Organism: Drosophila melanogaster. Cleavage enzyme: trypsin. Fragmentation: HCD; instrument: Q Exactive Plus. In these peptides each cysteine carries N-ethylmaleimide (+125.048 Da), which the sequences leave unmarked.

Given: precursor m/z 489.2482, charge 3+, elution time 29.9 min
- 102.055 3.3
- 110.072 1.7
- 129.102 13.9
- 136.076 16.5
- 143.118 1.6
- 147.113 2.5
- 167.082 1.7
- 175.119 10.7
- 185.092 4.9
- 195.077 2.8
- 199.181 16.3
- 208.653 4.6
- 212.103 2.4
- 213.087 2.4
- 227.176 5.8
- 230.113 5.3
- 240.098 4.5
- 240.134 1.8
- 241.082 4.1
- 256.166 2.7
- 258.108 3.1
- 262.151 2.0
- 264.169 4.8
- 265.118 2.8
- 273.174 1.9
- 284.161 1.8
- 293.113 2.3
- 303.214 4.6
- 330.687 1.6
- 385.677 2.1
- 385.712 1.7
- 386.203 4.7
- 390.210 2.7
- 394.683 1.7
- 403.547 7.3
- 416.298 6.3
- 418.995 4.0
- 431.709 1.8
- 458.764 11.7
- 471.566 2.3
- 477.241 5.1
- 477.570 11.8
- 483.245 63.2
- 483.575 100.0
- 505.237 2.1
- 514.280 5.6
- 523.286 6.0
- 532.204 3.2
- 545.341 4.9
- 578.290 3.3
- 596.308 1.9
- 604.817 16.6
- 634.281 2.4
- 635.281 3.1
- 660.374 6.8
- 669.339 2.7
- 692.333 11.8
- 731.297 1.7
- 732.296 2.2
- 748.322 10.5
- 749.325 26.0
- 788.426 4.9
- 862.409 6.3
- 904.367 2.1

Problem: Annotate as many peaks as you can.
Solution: y_1 175.119, y_2 303.214, y_3 416.298, y_3++ 208.653, y_4 545.341, y_4++ 273.174, y_5++ 330.687, y_6 788.426, y_7++ 458.764, y_8++ 523.286, y_9++ 604.817, y_9+++ 403.547, y_10++ 669.339, b_2 258.108, y_4-H2O++ 264.169, y_6-H2O++ 385.712, y_6-NH3++ 386.203, y_8-H2O++ 514.280, y_9-NH3++ 596.308, b_2-H2O 240.098, b_2-NH3 241.082, b_4-H2O 532.204, b_6-H2O++ 394.683, b_7-NH3 904.367, a_2 230.113, precursor-H2O+++ 483.245, precursor-NH3+++ 483.575, int EY-CO 265.118, int EY 293.113, E immonium 102.055, Y immonium 136.076

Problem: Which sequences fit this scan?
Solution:
* QEYEKQDELKR (very high)